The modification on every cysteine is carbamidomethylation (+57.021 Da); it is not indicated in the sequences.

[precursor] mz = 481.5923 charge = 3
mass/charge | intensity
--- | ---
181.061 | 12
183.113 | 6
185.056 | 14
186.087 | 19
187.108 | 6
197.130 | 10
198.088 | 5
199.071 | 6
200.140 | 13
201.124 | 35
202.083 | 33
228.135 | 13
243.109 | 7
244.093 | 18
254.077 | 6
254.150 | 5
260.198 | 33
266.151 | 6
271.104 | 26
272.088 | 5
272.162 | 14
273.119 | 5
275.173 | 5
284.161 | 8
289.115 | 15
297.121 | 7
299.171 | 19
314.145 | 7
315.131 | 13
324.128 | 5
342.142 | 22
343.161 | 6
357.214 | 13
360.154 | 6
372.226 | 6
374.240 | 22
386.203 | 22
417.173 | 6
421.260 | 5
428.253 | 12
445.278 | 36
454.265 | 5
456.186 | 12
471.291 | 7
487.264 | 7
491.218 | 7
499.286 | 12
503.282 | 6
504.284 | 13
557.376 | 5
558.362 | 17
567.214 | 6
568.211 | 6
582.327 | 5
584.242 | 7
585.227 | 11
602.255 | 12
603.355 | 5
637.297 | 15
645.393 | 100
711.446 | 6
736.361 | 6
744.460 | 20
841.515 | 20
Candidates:
1. SNSAGGQPVSLANLK, 0.99
PTMs: none; Calculated monoisotopic mass: 1441.7525 Da; Share of listed intensity explained: 77%; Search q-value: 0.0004; Termini: one end was not made by the enzyme
Ions assigned: 183.113 int(SL-H2O); 185.056 b_2-NH3+; 186.087 int(GQ); 187.108 int(VS); 197.130 int(PV); 200.140 int(NL-CO); 201.124 int(SL); 202.083 b_2+; 228.135 int(NL); 243.109 int(GGQ); 254.150 int(SLA-H2O); 260.198 y_2+; 266.151 int(PVS-H2O); 271.104 b_3-H2O+; 272.088 b_3-NH3+; 272.162 int(SLA); 273.119 int(NSA); 284.161 int(PVS); 289.115 b_3+; 299.171 int(LAN); 314.145 int(AGGQ); 342.142 b_4-H2O+; 357.214 y_3-NH3+; 360.154 b_4+; 374.240 y_3+; 386.203 int(SLAN); 417.173 b_5+; 421.260 y_8++; 428.253 y_4-NH3+; 445.278 y_4+; 456.186 b_6-H2O+; 558.362 y_5+; 582.327 int(PVSLAN); 584.242 b_7-H2O+; 585.227 b_7-NH3+; 602.255 b_7+; 645.393 y_6+; 744.460 y_7+; 841.515 y_8+

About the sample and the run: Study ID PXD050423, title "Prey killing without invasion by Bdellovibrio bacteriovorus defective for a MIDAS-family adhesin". Recorded for this sample: organism: Escherichia coli prey with Bdellovibrio bacteriovorus predator; strain: B. bacteriovorus HD100 Δbd0875 on E. coli S17-1; material: empty bdelloplasts enriched by Percoll gradient; genotype: predator deletion of bd0875 (MIDAS adhesin). Protease: trypsin. The measurements used Q Exactive as the mass spectrometer and HCD for fragmentation.